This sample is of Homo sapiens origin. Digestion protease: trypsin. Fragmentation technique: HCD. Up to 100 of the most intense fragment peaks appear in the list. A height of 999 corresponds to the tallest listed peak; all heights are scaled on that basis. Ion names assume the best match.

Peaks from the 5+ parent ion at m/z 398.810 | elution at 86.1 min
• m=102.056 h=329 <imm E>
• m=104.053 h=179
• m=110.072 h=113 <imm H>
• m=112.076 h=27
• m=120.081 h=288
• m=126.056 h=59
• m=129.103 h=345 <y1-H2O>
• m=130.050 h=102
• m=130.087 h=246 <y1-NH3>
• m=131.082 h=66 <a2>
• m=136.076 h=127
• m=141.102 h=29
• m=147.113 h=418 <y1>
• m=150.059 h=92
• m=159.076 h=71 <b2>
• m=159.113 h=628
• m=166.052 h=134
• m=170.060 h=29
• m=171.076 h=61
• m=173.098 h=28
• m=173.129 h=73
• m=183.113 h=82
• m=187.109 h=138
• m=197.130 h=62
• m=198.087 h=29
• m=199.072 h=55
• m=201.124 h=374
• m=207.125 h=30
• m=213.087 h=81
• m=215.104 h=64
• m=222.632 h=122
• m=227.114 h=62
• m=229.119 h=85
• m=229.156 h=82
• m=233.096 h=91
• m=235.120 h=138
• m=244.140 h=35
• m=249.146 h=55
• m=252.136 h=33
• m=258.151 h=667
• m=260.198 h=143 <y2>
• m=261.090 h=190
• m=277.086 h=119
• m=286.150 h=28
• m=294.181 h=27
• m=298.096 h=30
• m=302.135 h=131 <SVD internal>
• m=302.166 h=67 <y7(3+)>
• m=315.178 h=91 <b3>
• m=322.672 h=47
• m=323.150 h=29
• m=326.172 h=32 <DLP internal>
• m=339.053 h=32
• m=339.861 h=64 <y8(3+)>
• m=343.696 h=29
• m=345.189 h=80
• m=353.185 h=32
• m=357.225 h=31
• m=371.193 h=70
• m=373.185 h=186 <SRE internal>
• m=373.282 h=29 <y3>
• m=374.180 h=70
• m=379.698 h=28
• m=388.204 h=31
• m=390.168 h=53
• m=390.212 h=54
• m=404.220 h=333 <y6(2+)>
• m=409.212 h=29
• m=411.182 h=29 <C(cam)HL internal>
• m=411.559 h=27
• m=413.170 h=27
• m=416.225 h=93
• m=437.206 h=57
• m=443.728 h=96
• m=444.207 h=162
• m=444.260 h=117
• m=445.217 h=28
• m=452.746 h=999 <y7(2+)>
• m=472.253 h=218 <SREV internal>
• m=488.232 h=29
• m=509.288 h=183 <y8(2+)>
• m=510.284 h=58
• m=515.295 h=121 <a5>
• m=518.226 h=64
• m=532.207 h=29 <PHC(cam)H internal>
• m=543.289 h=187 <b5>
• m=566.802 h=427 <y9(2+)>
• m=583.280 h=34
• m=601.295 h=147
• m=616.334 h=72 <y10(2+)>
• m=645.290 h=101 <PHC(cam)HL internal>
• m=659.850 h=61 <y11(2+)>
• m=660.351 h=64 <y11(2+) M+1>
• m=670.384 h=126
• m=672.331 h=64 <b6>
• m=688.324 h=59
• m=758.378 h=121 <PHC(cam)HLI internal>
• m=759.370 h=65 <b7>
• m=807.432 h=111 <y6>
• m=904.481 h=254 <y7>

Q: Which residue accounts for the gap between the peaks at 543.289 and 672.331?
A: Gap of 129.042 observed, consistent with residue mass 129.043 for glutamate (E).

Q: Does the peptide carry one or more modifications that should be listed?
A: Yes, the peptide has carbamidomethylation on C13.

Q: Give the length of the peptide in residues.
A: Residues: 17.

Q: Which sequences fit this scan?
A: ASREVESVDLPHC(cam)HLIK (prob. 99%)

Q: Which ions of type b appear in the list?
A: b2, b3, b5, b6 and b7.

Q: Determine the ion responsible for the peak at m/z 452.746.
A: You are looking at y7(2+) at m/z 452.746, which corresponds to the last 7 residues (PHCHLIK), charge 2+.

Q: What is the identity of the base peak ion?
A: m/z 452.746 = y7(2+); the last 7 residues (PHCHLIK), charge 2+.